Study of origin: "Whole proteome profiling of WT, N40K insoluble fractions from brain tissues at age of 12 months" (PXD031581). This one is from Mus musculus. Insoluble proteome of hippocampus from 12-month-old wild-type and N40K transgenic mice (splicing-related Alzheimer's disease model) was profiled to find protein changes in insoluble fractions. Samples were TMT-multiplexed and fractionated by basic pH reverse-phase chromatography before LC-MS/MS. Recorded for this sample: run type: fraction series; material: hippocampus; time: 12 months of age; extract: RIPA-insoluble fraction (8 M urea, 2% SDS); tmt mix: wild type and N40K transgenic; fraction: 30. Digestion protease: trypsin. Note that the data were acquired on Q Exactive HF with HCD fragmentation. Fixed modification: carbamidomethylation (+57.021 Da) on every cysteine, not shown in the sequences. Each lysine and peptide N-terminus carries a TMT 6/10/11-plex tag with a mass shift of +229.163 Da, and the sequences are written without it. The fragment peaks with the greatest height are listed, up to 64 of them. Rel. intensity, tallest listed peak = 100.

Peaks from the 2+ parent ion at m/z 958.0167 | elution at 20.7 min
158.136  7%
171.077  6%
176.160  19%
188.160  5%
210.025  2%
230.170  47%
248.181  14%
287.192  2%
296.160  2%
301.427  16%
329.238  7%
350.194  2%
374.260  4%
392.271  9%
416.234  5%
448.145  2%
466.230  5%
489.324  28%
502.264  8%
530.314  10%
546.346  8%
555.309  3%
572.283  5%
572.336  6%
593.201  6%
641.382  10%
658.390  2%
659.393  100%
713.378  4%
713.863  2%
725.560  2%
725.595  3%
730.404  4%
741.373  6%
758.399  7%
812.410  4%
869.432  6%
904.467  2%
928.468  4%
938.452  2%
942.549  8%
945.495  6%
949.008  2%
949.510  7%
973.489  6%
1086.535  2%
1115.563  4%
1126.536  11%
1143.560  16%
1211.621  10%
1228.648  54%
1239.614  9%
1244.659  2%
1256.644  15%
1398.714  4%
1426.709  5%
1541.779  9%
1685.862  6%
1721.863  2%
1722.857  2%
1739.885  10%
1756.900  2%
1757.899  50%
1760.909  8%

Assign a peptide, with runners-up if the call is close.
GERGEAGSP[Oxidation]GIP[Oxidation]GP[Oxidation]K (90%)

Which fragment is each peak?
internal-P[Oxidation]G (171.077); intact tag (230.170); b1 (287.192); b2 (416.234); y2 (489.324); y3 (546.346); b3-NH3 (555.309); b10^2+ (572.283); b3 (572.336); y4-H2O (641.382); y4 (659.393); b13^2+ (713.863); a5 (730.404); b5-NH3 (741.373); b5 (758.399); b6-NH3 (812.410); b7-NH3 (869.432); y7 (942.549); a8 (945.495); precursor-H2O^2+ (949.008); precursor-NH3^2+ (949.510); b8 (973.489); b9 (1086.535); a10 (1115.563); b10-NH3 (1126.536); b10 (1143.560); a11 (1228.648); b11-NH3 (1239.614); b11 (1256.644); a13 (1398.714); b13 (1426.709)